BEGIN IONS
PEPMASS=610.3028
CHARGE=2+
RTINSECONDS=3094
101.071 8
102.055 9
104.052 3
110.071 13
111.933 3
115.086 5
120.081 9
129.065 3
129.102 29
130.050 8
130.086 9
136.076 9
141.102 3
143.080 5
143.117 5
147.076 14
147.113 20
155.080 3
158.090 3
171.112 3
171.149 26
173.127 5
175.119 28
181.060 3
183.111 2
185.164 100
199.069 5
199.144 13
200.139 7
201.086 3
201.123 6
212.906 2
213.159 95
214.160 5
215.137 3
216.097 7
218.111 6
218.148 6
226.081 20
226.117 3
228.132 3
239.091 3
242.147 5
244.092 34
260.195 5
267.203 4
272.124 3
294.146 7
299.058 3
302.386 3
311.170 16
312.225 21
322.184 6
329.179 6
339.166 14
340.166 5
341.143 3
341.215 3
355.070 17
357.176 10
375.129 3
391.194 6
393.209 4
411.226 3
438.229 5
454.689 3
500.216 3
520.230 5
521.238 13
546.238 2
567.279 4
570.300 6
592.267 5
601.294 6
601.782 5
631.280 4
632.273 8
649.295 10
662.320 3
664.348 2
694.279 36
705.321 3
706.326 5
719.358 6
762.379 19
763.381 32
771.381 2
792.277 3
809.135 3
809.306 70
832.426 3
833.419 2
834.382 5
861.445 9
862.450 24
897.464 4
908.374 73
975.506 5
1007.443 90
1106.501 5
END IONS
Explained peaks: 175.119 [y1 +R] | 391.194 [y3 +SE] | 520.230 [y4 +E] | 694.279 [y5 +C(pam)] | 809.306 [y6 +D] | 908.374 [y7 +V] | 454.689 [y7^2+] | 1007.443 [y8 +V] | 1106.501 [y9 +V] | 213.159 [b2 +LV] | 312.225 [b3 +V] | 158.090 [y1-NH3] | 792.277 [y6-NH3] | 185.164 [a2] | 601.294 [prec-H2O^2+] | 601.782 [prec-NH3^2+] | 171.149 [internal-VV-CO] | 199.144 [internal-VV] | 102.055 [Imm-E] | 214.160 [b2 isotope]
Call: LVVVDC(pam)ESER, 90%
Formula: C50H86N14O19S | Bond coverage: 8 of 9 | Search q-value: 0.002 | Observed mass: 1218.591 Da | Order not fixed by the main ion series: S8-E9

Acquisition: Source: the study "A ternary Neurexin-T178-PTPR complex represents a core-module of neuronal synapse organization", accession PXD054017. Organisms in this study: Mus musculus and Rattus norvegicus. Recorded for this sample: material: brain membrane fraction; treatment: none (input membranes); method: Q Exactive HF-X, HCD top25. Digest: trypsin. Fragmentation | HCD.